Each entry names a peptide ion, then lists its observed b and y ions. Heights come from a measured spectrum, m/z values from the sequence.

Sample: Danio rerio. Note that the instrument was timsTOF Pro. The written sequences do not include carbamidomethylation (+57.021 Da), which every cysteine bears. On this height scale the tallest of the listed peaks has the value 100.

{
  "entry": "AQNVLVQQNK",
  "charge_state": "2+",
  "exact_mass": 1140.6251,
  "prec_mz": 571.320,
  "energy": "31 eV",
  "moz": [942.537, 828.494, 729.425, 616.341, 526.298, 517.273, 413.214, 389.214, 314.146],
  "rel": [26, 17, 70, 100, 91, 97, 14, 51, 54],
  "ann": ["y8", "y7", "y6", "y5", "b5", "y4", "b4", "y3", "b3"]
}

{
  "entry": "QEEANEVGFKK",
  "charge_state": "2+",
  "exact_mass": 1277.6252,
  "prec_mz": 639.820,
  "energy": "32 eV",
  "moz": [1150.574, 1132.527, 1021.531, 892.489, 821.452, 707.409, 701.274, 578.366, 479.298, 387.151, 275.208],
  "rel": [66, 51, 46, 39, 39, 22, 59, 54, 73, 39, 100],
  "ann": ["y10", "b10", "y9", "y8", "y7", "y6", "b6", "y5", "y4", "b3", "y2"]
}

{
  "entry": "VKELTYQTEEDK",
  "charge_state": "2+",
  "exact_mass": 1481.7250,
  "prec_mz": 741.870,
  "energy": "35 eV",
  "moz": [1336.627, 1255.569, 1221.600, 1126.526, 1013.442, 963.515, 912.395, 862.467, 749.331, 734.408, 621.273, 571.345, 520.225, 470.297, 391.182, 357.213],
  "rel": [8, 23, 30, 8, 42, 48, 100, 22, 35, 19, 61, 31, 31, 48, 71, 64],
  "ann": ["b11", "y10", "b10", "y9", "y8", "b8", "y7", "b7", "y6", "b6", "y5", "b5", "y4", "b4", "y3", "b3"]
}

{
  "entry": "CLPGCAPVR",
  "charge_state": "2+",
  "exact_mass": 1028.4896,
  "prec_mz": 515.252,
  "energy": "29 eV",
  "moz": [869.466, 756.382, 659.329, 659.264, 602.308, 442.277, 428.196, 371.240, 371.175, 274.122],
  "rel": [2, 100, 40, 3, 13, 22, 3, 6, 3, 7],
  "ann": ["y8", "y7", "y6", "b6", "y5", "y4", "b4", "y3", "b3", "b2"]
}

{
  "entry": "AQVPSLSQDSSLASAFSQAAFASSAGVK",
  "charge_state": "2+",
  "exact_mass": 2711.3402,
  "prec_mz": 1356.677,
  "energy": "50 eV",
  "moz": [1589.781, 1428.712, 1371.675, 1341.680, 1284.643, 1213.606, 1123.574, 1013.490, 926.458, 908.484, 837.446, 811.431, 766.409, 683.372, 619.341, 596.340, 548.304, 483.256, 461.272, 374.240, 303.203, 299.171],
  "rel": [59, 17, 35, 65, 83, 41, 19, 35, 83, 33, 19, 81, 35, 57, 52, 52, 100, 43, 96, 87, 72, 44],
  "ann": ["b16", "y15", "b14", "y14", "b13", "b12", "y12", "b10", "b9", "y10", "y9", "b8", "y8", "b7", "y7", "b6", "y6", "b5", "y5", "y4", "y3", "b3"]
}

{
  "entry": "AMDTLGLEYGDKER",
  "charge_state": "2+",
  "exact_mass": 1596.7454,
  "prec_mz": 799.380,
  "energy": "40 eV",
  "moz": [1280.648, 1179.600, 1066.516, 1009.495, 994.455, 896.411, 831.392, 767.368, 702.349, 604.305, 589.265, 547.283, 532.244, 432.257, 419.159, 318.112, 304.162],
  "rel": [35, 11, 58, 34, 14, 33, 14, 28, 26, 74, 45, 82, 86, 100, 21, 47, 31],
  "ann": ["y11", "y10", "y9", "y8", "b9", "y7", "b8", "y6", "b7", "y5", "b6", "y4", "b5", "y3", "b4", "b3", "y2"]
}

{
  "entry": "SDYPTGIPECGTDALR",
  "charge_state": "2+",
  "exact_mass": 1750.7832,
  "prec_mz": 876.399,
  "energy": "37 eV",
  "moz": [1289.615, 1131.546, 1120.462, 1018.462, 960.431, 921.409, 831.388, 792.367, 734.336, 632.336, 621.251, 575.315, 564.230, 474.267, 463.182, 366.130, 359.240, 288.203],
  "rel": [6, 7, 6, 45, 20, 6, 23, 30, 100, 23, 30, 7, 12, 16, 29, 23, 26, 17],
  "ann": ["y12", "y10", "b10", "y9", "b9", "y8", "b8", "y7", "b7", "y6", "b6", "y5", "b5", "y4", "b4", "b3", "y3", "y2"]
}

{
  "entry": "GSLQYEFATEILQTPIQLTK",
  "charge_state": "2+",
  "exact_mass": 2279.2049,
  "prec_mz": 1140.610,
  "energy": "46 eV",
  "moz": [1602.910, 1581.780, 1480.732, 1455.842, 1384.805, 1352.673, 1283.757, 1239.589, 1154.714, 1126.505, 1041.630, 997.463, 928.546, 896.415, 825.378, 800.488, 699.440, 678.309, 602.387, 549.267, 489.303, 386.203, 361.245, 258.145, 248.160],
  "rel": [3, 5, 6, 10, 5, 1, 14, 28, 3, 19, 71, 5, 57, 3, 36, 22, 100, 26, 4, 17, 14, 11, 18, 6, 12],
  "ann": ["y14", "b14", "b13", "y13", "y12", "b12", "y11", "b11", "y10", "b10", "y9", "b9", "y8", "b8", "b7", "y7", "y6", "b6", "y5", "b5", "y4", "b4", "y3", "b3", "y2"]
}

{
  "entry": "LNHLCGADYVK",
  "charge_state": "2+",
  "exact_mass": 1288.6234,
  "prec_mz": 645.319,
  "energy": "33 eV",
  "moz": [1143.525, 1062.504, 1044.457, 925.445, 881.393, 812.361, 766.366, 695.329, 652.330, 638.308, 524.271, 478.277, 409.245, 365.193, 246.181],
  "rel": [10, 11, 20, 11, 21, 11, 12, 16, 50, 19, 5, 24, 25, 100, 20],
  "ann": ["b10", "y9", "b9", "y8", "b8", "y7", "b7", "b6", "y6", "b5", "y4", "b4", "y3", "b3", "y2"]
}

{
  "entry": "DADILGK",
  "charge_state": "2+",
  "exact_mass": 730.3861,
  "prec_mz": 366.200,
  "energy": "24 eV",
  "moz": [616.366, 545.329, 430.302, 415.182, 317.218, 302.098, 204.134],
  "rel": [64, 83, 100, 26, 77, 74, 49],
  "ann": ["y6", "y5", "y4", "b4", "y3", "b3", "y2"]
}

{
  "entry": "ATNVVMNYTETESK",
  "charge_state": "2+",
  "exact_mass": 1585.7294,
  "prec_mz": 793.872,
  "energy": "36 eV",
  "moz": [1201.541, 1102.472, 971.432, 893.419, 857.389, 730.355, 694.325, 616.312, 593.278, 485.272, 464.235, 386.203, 363.187, 287.135],
  "rel": [35, 44, 24, 9, 21, 44, 18, 31, 40, 26, 40, 66, 21, 100],
  "ann": ["y10", "y9", "y8", "b8", "y7", "b7", "y6", "b6", "y5", "b5", "y4", "b4", "y3", "b3"]
}